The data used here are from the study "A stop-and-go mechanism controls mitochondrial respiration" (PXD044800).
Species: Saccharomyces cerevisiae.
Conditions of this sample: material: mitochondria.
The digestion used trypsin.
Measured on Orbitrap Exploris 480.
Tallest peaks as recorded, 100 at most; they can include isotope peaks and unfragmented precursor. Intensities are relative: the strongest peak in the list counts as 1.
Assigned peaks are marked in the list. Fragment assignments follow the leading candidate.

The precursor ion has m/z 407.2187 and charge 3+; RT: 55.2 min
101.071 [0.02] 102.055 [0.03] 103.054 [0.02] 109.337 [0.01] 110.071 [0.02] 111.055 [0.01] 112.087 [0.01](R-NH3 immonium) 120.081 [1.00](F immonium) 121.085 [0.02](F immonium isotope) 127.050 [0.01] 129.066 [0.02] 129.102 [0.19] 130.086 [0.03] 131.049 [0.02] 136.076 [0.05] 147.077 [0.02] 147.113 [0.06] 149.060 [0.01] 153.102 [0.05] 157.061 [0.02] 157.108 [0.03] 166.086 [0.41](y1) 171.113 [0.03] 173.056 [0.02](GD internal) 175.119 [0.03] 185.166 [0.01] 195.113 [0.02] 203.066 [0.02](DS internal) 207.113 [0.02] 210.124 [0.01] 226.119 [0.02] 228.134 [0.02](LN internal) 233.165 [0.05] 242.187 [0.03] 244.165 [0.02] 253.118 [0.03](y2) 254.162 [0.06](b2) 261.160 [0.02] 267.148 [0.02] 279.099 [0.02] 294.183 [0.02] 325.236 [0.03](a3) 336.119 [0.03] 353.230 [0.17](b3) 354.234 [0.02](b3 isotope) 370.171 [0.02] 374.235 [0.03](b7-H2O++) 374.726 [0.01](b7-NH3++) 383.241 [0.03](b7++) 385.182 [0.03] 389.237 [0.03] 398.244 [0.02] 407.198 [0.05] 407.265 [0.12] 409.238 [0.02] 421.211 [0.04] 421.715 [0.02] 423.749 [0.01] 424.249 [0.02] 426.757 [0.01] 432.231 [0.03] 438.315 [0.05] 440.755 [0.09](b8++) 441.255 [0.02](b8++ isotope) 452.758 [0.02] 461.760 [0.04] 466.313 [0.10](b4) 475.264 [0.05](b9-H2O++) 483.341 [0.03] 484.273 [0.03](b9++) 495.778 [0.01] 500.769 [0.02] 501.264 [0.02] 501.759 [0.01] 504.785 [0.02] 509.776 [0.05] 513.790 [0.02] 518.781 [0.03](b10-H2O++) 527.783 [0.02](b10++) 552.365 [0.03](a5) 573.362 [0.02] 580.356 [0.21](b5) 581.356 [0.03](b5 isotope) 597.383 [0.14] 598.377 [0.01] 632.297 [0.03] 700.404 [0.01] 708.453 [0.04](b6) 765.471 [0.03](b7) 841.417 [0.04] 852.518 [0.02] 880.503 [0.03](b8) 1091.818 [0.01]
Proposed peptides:
- RPVLNKGDSSF (prob. 99%)
Formula: C53H86N16O17
Calculated monoisotopic mass: 1218.6357 Da
Intensity explained: 57%
Bond coverage: 9 of 10
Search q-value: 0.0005
Protein: Cytochrome c oxidase subunit 5A, mitochondrial (COX5A, P00424)
Position in protein: 84-94
Species: Saccharomyces cerevisiae
Neutral mass: 1218.634 Da
Cleavage: one end was not made by the enzyme